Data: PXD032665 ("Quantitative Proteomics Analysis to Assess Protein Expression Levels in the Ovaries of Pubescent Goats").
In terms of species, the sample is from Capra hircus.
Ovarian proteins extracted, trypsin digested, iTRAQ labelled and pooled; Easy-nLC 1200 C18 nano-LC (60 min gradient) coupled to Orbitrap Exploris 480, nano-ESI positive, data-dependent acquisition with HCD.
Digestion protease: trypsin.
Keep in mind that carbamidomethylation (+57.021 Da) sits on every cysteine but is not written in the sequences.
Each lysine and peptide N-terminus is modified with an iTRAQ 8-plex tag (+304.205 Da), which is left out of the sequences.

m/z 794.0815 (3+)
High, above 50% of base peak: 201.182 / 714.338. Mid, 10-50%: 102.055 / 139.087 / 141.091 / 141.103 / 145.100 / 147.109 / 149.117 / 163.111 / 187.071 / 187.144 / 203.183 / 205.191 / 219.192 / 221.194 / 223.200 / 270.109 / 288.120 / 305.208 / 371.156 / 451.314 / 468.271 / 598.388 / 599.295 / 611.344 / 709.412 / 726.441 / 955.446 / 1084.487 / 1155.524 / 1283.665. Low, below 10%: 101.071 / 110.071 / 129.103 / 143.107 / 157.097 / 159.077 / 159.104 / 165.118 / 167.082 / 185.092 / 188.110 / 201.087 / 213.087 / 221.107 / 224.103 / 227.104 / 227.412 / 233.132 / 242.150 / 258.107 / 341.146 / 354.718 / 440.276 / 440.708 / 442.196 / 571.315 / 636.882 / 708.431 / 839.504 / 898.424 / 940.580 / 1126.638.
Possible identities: {"YMDPSGEAVGETLQFK": 0.99}
Molecular formula: C92[13C]14H166N24[15N]2O33S
Monoisotopic mass: 2379.2242 Da
Error: -0.6 ppm
Share of listed intensity explained: 42%
Bond coverage: 11 of 15
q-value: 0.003
Residues whose order the peaks leave open: M2-D3, P4-S5, G10-E11, T12-L13
Marked peaks:
101.07 immonium Q
102.06 immonium E
258.11 internal-GEA
270.11 internal-GET-18
288.12 internal-GET
371.16 internal-PSGE
440.28 a1
451.31 y1
468.27 b1
571.32 a2
598.39 y2
708.43 y3-18
709.41 y3-17
714.34 b3
726.44 y3
898.42 b5
940.58 y5
955.45 b6
1084.49 b7
1126.64 y7
1155.52 b8